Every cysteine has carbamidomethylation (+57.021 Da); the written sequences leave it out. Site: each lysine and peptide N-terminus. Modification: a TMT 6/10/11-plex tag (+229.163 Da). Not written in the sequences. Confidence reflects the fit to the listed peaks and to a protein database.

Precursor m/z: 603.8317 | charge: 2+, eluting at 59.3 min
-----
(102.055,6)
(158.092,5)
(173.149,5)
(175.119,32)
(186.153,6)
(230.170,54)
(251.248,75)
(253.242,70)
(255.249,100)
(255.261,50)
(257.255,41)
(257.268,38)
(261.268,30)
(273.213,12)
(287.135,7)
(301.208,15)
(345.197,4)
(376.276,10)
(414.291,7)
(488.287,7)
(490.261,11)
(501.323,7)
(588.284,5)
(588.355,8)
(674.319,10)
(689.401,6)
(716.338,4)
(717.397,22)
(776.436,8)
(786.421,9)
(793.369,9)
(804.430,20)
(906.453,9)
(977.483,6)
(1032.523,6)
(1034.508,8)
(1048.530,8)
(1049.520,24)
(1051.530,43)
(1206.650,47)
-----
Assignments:
- 175.119: y1 +R
- 490.261: y4 +SVE
- 793.369: y7 +SSE
- 906.453: y8 +L
- 301.208: b1 +A
- 414.291: b2 +L
- 501.323: b3 +S
- 588.355: b4 +S
- 717.397: b5 +E
- 804.430: b6 +S
- 158.092: y1-NH3
- 287.135: y2-NH3
- 786.421: b6-H2O
- 273.213: a1
- 689.401: a5
- 776.436: a6
- 1206.650: prec
- 102.055: imm. E
- 230.170: cleaved tag
Peptide call: ALSSESVER
Estimated confidence: 99%
Modified residues: only the fixed ones
Molecular formula: C47[13C]4H88N13[15N]O19
Monoisotopic mass: 1205.6455 Da
Mass error: +2.8 ppm
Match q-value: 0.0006
Source protein: Protein-serine/threonine kinase (A0A3Q2E9Q5)
Species: Cyprinodon variegatus
Residues whose order the peaks leave open: V7-E8

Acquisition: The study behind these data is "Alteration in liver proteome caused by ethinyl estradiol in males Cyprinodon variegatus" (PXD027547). Source species: Cyprinodon variegatus. The proteins were cleaved with trypsin. Instrument | LTQ Orbitrap Elite.